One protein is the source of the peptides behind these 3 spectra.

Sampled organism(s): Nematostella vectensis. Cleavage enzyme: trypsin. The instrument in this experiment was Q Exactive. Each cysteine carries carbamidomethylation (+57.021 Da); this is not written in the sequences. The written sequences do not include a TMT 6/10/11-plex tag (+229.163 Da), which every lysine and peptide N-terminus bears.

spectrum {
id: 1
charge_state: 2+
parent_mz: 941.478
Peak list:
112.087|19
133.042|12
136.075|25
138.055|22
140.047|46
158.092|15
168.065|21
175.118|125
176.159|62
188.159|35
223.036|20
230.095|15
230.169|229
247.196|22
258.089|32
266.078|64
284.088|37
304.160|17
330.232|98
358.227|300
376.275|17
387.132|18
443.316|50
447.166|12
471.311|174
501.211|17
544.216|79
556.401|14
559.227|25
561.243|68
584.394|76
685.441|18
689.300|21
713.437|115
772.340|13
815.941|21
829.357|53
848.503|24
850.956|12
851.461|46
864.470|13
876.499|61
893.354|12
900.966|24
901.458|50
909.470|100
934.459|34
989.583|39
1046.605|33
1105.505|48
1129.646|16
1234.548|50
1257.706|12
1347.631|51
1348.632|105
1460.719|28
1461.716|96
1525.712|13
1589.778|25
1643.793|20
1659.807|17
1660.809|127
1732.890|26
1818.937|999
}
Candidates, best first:
1) QIIEYLGM[+15.9949]QPCER, 90%
Fragment annotation: 112.087 imm(R-17), 133.042 imm(C(cam)), 136.075 imm(Y), 158.092 y1-17, 175.118 y1, 230.169 cleaved tag, 304.160 y2, 330.232 a1, 358.227 b1, 387.132 int. PCE, 443.316 a2, 447.166 y3-17, 471.311 b2, 544.216 y4-17, 556.401 a3, 561.243 y4, 584.394 b3, 685.441 a4, 689.300 y5, 713.437 b4, 772.340 y6-64, 829.357 y7-64, 848.503 a5, 876.499 b5, 893.354 y7, 909.470 prec-64^2, 989.583 b6, 1046.605 b7, 1105.505 y9-64, 1129.646 b8-64, 1234.548 y10-64, 1257.706 b9-64, 1347.631 y11-64, 1460.719 y12-64

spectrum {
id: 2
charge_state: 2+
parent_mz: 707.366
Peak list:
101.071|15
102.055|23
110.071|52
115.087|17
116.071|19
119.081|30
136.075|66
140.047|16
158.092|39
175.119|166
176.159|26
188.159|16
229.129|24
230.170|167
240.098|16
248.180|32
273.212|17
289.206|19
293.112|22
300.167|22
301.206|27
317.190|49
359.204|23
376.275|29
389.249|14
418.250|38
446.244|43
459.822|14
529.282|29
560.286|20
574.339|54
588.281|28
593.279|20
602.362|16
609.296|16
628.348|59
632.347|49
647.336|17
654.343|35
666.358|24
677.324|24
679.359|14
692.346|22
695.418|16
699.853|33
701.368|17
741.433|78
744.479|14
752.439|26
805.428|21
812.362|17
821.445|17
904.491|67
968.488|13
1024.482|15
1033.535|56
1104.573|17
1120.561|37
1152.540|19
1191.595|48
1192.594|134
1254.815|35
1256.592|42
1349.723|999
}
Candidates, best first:
1) SEM[+15.9949]VIYEAAR, 99%
Fragment annotation: 102.055 imm(E), 136.075 imm(Y), 158.092 y1-17, 175.119 y1, 229.129 y2-17, 230.170 cleaved tag, 289.206 a1, 300.167 y3-17, 317.190 y3, 418.250 a2, 446.244 b2, 529.282 b3-64, 593.279 b3, 609.296 y5, 628.348 b4-64, 692.346 b4, 741.433 b5-64, 805.428 b5, 821.445 y7, 904.491 b6-64, 968.488 b6, 1033.535 b7-64, 1104.573 b8-64

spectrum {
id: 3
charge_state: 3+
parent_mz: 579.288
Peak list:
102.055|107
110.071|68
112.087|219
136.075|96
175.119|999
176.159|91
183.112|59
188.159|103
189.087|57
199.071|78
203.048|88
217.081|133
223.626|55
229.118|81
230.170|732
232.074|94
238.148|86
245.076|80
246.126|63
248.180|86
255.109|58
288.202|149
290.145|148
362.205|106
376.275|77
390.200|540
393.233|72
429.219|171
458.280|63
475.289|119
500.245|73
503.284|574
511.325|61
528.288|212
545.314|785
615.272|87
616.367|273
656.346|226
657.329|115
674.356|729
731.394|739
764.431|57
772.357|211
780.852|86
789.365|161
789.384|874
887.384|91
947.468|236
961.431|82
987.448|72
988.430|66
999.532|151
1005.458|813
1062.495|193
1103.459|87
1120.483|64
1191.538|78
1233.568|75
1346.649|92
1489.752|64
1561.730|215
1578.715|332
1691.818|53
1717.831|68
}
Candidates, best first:
1) CLLDTDDEVRDR, 99%
Fragment annotation: 102.055 imm(E), 112.087 imm(R-17), 175.119 y1, 189.087 int. DT-28, 199.071 int. DT-18, 217.081 int. DT, 223.626 y3^2, 229.118 int. LD, 230.170 cleaved tag, 245.076 int. DE, 290.145 y2, 362.205 a1, 390.200 b1, 429.219 y3-17, 475.289 a2, 500.245 int. DEVR, 503.284 b2, 528.288 y4-17, 545.314 y4, 616.367 b3, 656.346 y5-18, 657.329 y5-17, 674.356 y5, 731.394 b4, 772.357 y6-17, 789.384 y6, 887.384 y7-17, 947.468 b6, 987.448 y8-18, 988.430 y8-17, 1005.458 y8, 1062.495 b7, 1103.459 y9-17, 1120.483 y9, 1191.538 b8, 1233.568 y10, 1346.649 y11, 1561.730 b11

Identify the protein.
Coatomer subunit gamma (NEMVEDRAFT_v1g186367, A7S6Q5).

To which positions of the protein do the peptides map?
SEMVIYEAAR (263-272), CLLDTDDEVRDR (516-527), QIIEYLGMQPCER (810-822).

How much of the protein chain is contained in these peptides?
Coverage = 35/881 residues = 4%.